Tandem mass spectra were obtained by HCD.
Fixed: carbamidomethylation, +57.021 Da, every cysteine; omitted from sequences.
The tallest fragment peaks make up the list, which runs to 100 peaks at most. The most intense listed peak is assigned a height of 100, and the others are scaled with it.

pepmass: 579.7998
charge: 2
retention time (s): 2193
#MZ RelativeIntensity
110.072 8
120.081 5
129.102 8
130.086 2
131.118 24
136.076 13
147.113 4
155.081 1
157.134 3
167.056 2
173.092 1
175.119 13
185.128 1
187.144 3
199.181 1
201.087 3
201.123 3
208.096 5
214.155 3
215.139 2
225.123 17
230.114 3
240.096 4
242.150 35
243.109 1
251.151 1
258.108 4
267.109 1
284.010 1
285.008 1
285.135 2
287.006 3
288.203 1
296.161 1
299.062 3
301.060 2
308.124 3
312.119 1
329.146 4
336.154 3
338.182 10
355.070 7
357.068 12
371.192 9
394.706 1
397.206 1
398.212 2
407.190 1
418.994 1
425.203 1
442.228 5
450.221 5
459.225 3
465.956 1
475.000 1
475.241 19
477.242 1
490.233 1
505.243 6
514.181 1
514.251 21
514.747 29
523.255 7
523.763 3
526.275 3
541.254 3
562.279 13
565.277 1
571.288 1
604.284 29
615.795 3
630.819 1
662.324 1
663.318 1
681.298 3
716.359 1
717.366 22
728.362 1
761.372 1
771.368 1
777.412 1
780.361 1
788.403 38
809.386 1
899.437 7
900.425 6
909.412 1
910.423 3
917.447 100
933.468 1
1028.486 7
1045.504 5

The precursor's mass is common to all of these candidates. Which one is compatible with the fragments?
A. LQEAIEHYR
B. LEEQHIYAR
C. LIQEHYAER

Choose A, LQEAIEHYR. A count of matched b and y ions gives 14 for A, 3 for B and 3 for C.

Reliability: very high
Peak assignments: 175.12 = y1; 338.18 = y2; 475.24 = y3; 604.28 = y4; 717.37 = y5; 788.40 = y6; 394.71 = y6++; 917.45 = y7; 459.23 = y7++; 1045.50 = y8; 523.26 = y8++; 242.15 = b2; 371.19 = b3; 442.23 = b4; 899.44 = y7-H2O; 900.43 = y7-NH3; 450.22 = y7-H2O++; 1028.49 = y8-NH3; 514.25 = y8-H2O++; 514.75 = y8-NH3++; 225.12 = b2-NH3; 425.20 = b4-NH3; 214.16 = a2; 571.29 = prec-NH3++; 157.13 = AI-CO internal; 173.09 = EA-CO internal; 185.13 = AI internal; 201.09 = EA internal; 230.11 = QE-CO internal; 240.10 = QE-H2O internal; 258.11 = QE internal; 267.11 = EH internal; 329.15 = QEA internal; 110.07 = imm. H; 136.08 = imm. Y